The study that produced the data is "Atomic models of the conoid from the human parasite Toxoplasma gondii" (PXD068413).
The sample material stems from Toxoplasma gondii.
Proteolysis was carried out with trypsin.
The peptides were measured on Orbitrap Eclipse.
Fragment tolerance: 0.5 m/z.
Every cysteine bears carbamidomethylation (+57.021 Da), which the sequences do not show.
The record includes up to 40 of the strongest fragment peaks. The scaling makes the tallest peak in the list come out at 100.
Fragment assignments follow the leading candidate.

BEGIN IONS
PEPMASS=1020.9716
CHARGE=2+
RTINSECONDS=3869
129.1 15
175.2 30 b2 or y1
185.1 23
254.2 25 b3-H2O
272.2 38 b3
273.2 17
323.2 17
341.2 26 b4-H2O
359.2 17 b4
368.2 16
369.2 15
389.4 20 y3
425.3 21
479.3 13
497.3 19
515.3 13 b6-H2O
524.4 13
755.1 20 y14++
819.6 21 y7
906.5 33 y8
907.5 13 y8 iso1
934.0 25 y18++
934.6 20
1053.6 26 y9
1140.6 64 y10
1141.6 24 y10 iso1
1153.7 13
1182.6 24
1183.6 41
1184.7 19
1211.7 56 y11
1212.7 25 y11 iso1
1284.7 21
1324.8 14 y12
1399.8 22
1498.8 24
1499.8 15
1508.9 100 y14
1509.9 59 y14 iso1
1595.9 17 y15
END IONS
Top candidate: SSPSSSPSLASFSGEEDLTR - almost certain
Chemical formula: C84H133N23O36
Bonds covered: 12 of 19
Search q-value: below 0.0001
Species: Toxoplasma gondii
Observed mass: 2039.929 Da